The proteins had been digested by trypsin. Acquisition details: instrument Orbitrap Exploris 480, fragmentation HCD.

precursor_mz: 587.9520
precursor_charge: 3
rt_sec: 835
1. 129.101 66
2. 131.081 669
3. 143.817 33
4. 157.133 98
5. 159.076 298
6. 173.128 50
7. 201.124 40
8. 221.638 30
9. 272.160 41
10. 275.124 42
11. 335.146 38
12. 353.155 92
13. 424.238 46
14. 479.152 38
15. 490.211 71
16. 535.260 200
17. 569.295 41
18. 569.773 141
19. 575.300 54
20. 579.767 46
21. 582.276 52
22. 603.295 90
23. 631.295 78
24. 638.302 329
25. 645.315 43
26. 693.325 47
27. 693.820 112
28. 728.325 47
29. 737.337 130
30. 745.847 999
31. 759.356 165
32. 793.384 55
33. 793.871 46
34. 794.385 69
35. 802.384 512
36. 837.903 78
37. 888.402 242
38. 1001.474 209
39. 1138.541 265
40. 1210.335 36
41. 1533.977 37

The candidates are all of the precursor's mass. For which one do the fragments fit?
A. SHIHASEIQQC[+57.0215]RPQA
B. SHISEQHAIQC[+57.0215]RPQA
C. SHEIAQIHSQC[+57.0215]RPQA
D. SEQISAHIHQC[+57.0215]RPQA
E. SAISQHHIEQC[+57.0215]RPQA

E.

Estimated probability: 0.99
Peaks accounted for: 631.30 (y5), 759.36 (y6), 888.40 (y7), 1001.47 (y8), 1138.54 (y9), 569.77 (y9^2+), 638.30 (y10^2+), 745.85 (y12^2+), 802.38 (y13^2+), 535.26 (y13^3+), 837.90 (y14^2+), 159.08 (b2), 272.16 (b3), 693.33 (y11-H2O^2+), 693.82 (y11-NH3^2+), 737.34 (y12-NH3^2+), 793.38 (y13-H2O^2+), 793.87 (y13-NH3^2+), 131.08 (a2), 582.28 (precursor-NH3^3+), 173.13 (internal-IS-CO), 201.12 (internal-IS), 275.12 (internal-HH), 335.15 (internal-SQH-H2O), 353.16 (internal-SQH), 490.21 (internal-SQHH)